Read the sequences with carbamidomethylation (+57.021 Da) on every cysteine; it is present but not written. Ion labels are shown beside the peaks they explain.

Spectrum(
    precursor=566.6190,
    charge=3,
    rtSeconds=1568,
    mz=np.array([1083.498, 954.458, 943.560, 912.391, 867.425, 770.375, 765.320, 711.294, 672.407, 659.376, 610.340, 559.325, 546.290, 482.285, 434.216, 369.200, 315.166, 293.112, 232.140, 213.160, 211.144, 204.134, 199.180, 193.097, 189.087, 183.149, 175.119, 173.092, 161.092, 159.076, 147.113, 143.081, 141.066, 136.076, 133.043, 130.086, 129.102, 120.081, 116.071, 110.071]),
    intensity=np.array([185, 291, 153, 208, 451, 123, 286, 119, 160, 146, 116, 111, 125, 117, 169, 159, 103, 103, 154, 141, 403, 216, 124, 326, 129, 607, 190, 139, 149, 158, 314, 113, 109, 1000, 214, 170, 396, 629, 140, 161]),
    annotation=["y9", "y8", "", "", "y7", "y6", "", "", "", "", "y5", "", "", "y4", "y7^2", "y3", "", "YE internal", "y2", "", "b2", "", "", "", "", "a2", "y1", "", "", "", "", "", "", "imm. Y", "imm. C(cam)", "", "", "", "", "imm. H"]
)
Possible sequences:
1) PLIGAYESPCQLHGR (0.99)
Modifications: only the fixed ones; Calculated monoisotopic mass: 1696.8355 Da; Precursor error: -0.2 ppm; Explained intensity: 49%; Bond coverage: 10 of 14; Observed mass: 1696.835 Da; Order not fixed by the main ion series: P1-L2, I3-Y6

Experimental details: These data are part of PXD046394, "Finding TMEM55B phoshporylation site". The specimen is from Homo sapiens. Sample details: strain: U2OS; material: cells; genotype: TMEM55B wild type-GFP expression (adenovirus); extract: GFP pull-down, gel band, chymotrypsin digest. How were the spectra acquired? On Orbitrap Fusion Lumos, using HCD.